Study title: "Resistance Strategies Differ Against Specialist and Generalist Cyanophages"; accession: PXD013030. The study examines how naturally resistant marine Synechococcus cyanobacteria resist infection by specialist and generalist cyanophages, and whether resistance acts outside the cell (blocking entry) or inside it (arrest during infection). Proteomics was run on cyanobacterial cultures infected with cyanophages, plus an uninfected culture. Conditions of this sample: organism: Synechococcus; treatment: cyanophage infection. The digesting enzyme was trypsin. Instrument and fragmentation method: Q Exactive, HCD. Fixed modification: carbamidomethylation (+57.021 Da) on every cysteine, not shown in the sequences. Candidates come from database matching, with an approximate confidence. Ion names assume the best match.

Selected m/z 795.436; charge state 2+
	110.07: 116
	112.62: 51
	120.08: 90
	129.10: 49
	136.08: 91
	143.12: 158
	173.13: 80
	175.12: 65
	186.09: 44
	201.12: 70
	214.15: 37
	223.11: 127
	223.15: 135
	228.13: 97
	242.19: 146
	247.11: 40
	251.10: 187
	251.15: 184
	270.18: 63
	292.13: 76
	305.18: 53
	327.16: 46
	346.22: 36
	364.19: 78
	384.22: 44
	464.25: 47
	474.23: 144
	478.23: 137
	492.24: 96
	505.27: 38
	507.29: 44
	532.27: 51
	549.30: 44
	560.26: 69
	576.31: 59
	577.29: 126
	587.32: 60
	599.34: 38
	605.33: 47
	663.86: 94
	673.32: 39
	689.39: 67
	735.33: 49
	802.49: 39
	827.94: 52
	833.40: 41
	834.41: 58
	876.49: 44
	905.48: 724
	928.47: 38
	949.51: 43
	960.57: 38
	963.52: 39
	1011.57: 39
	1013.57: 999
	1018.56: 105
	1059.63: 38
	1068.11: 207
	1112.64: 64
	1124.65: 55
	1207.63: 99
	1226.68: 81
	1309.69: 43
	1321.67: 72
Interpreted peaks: 175.12 is y1, 505.27 is y5, 576.31 is y6, 689.39 is y7, 1013.57 is y10, 507.29 is y10++, 1112.64 is y11, 1226.68 is y12, 251.10 is b2, 364.19 is b3, 478.23 is b4, 577.29 is b5, 605.33 is y12-NH3++, 560.26 is b5-NH3, 223.11 is a2, 549.30 is a5, 136.08 is imm. Y
First choice: SYLNVPNILAAATSR
Estimated confidence: 99%
Monoisotopic mass: 1588.8573 Da
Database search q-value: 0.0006